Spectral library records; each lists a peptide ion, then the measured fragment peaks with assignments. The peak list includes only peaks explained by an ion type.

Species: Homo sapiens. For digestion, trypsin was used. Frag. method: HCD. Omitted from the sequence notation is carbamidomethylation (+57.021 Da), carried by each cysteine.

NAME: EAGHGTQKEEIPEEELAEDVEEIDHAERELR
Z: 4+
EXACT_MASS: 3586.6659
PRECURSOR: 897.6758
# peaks
<175.119, 147> <y1>
<199.108, 145> <int PE-CO>
<227.103, 238> <int PE>
<288.204, 214> <y2>
<356.145, 183> <int PEE>
<367.173, 92> <a4>
<395.167, 100> <b4>
<455.746, 381> <y7 2+>
<460.715, 123> <b9-H2O 2+>
<485.188, 262> <int PEEE>
<525.236, 164> <b10-H2O 2+>
<534.242, 241> <b10 2+>
<581.777, 91> <b11-H2O 2+>
<663.285, 176> <b7-H2O>
<681.294, 114> <b7>
<748.379, 286> <y12 2+>
<803.381, 99> <y20 3+>
<803.713, 176> <y20 3+ iso1>
<805.894, 143> <y13 2+>
<870.416, 283> <y14 2+>
<905.932, 595> <y15 2+>
<910.486, 373> <y7>
<920.419, 89> <b9-H2O>
<962.474, 307> <y16 2+>
<1026.997, 185> <y17 2+>
<1027.498, 261> <y17 2+ iso1>
<1049.465, 114> <b10-H2O>
<1067.476, 210> <b10>
<1082.512, 98> <y18-H2O 2+>
<1091.518, 338> <y18 2+>
<1156.039, 229> <y19 2+>
<1162.548, 134> <b11-H2O>
<1180.560, 265> <b11>
<1196.059, 144> <y20-NH3 2+>
<1204.565, 999> <y20 2+>
Estimated confidence: secure

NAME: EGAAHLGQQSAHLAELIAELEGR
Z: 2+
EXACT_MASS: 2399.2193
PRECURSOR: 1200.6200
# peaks
<175.119, 412> <y1>
<232.140, 244> <y2>
<466.205, 117> <b5>
<474.268, 260> <y4>
<551.293, 125> <a6>
<579.286, 443> <b6>
<636.319, 123> <b7>
<674.343, 258> <y6>
<742.363, 213> <b15-NH3 2+>
<764.374, 121> <b8>
<900.520, 108> <y8>
<1036.551, 296> <y19 2+>
<1100.583, 271> <y10>
<1104.570, 107> <b22-H2O 2+>
<1187.556, 125> <b12>
<1191.610, 999> <precursor-H2O 2+>
<1821.948, 347> <y17>
Estimated confidence: probable